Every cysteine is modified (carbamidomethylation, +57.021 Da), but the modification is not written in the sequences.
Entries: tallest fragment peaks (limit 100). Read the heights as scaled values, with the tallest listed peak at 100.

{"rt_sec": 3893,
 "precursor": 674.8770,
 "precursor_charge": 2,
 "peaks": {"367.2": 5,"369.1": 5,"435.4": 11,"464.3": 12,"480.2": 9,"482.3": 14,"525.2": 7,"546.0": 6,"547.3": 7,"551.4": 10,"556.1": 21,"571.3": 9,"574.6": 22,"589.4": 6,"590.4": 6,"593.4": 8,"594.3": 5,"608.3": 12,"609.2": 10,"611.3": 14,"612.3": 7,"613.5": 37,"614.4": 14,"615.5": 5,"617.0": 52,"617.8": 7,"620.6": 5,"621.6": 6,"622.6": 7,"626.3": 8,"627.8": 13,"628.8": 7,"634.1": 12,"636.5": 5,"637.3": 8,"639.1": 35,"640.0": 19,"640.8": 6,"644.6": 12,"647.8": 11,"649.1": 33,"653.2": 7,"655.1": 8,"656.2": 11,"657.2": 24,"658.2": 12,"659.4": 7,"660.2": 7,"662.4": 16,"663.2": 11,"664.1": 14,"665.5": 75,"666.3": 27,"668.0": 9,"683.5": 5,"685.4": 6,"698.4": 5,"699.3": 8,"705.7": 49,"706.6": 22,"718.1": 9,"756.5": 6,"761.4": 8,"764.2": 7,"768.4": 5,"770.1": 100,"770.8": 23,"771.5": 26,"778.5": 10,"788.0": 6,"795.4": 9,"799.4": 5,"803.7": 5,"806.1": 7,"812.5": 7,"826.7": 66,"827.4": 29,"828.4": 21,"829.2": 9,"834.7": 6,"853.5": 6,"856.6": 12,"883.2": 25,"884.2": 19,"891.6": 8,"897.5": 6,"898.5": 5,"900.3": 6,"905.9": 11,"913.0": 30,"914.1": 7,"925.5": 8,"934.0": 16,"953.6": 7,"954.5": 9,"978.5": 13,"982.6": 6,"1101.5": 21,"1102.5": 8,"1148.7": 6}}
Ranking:
1. ASDAILLGAIGGYK - 0.90
Monoisotopic mass: 1347.7398 Da | Error: -0.3 ppm | Precursor neutral mass: 1347.739 Da
Labelled peaks: 367.2 y3, 571.3 b6, 608.3 y6, 665.5 y7, 666.3 y7 M+1, 761.4 y8-17, 778.5 y8, 812.5 b9, 891.6 y9, 925.5 b10, 982.6 b11

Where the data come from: Digestion protease: trypsin. MS2 fragmentation method: CID. Fragment masses are of low resolution, good to about 0.5 m/z.